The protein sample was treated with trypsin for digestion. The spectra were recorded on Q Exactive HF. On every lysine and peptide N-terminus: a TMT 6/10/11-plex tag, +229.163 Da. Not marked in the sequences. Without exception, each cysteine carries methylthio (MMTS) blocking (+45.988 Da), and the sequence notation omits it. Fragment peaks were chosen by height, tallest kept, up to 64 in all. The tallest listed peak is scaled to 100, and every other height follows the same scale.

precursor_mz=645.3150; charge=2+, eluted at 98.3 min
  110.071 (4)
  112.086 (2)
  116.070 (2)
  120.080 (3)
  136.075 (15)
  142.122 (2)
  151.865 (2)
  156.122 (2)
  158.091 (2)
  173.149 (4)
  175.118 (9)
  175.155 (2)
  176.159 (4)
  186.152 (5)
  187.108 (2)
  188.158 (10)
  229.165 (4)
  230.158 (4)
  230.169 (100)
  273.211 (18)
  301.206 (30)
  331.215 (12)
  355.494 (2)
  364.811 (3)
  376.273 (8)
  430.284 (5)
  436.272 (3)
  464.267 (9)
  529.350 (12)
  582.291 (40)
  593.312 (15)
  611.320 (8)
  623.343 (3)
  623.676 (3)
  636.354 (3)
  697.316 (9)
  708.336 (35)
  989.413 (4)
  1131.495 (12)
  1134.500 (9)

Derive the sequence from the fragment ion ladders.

Precursor (2+) at m/z 645.3150: neutral mass 1288.615 Da.

y series, read from the C-terminus, starting from water plus a proton (19.018):
y1 376.273: +357.255 = K(+229.16)
y3 582.291: +206.018 = possibly C(+45.99) + G (order not shown)
y4 697.316: +115.025 = D
y6 989.413: +292.097 = possibly E + Y (order not shown)
How far from the last y ion to MH+? 300.21 = A with the terminal +229.16

Reading the b ions from the N-terminus, with a proton (1.007) as the start:
b1 301.206: +300.199 = A with the terminal +229.16
b2 464.267: +163.061 = Y
b3 593.312: +129.045 = E
b4 708.336: +115.024 = D
Gap from the last b ion to MH+ - H2O: 563.28 = an open gap

Together the steps give AYED<206.018>K, with each open stretch written as its mass.

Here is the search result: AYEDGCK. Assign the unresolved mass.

GC[Methylthio] accounts for the 206.018 gap (calc. 206.018).
Whole peptide: calculated 1288.620 Da, measured 1288.615.

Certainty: 99%
Fragment ions: imm(Y) at 136.075; whole tag at 230.169; a1 at 273.211; b1 at 301.206; y1 at 376.273; a2 at 436.272; b2 at 464.267; y3 at 582.291; b3 at 593.312; y4 at 697.316; b4 at 708.336; y6 at 989.413